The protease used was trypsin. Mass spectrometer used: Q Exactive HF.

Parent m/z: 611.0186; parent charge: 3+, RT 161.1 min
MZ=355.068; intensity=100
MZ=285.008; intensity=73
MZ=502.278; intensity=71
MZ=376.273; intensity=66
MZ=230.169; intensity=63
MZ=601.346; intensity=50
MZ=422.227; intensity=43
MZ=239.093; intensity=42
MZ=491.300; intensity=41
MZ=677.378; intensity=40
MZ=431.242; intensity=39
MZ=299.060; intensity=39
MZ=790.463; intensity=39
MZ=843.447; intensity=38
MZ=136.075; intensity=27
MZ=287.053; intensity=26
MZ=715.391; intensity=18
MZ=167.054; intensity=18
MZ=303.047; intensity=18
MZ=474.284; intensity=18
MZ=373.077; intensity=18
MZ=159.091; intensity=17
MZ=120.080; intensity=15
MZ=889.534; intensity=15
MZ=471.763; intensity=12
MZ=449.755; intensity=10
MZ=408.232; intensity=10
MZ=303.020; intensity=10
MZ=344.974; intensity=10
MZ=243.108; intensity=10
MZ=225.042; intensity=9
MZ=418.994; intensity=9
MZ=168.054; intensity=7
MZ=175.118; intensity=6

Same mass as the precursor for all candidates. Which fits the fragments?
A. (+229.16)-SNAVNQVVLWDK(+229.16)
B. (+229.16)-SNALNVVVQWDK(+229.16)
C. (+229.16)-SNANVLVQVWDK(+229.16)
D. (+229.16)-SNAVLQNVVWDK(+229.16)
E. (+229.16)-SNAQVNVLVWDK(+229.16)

A ((+229.16)-SNAVNQVVLWDK(+229.16)). b and y ions that find a matching peak: 10 for A, 5 for B, 6 for C, 6 for D and 7 for E.

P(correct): 0.99
Fragment annotation: imm W at 159.09, tag ion at 230.17, internal NQ at 243.11, y1 at 376.27, b2 at 431.24, a3 at 474.28, y2 at 491.30, b3 at 502.28, b4 at 601.35, y3 at 677.38, b5 at 715.39, y4 at 790.46, b6 at 843.45, y5 at 889.53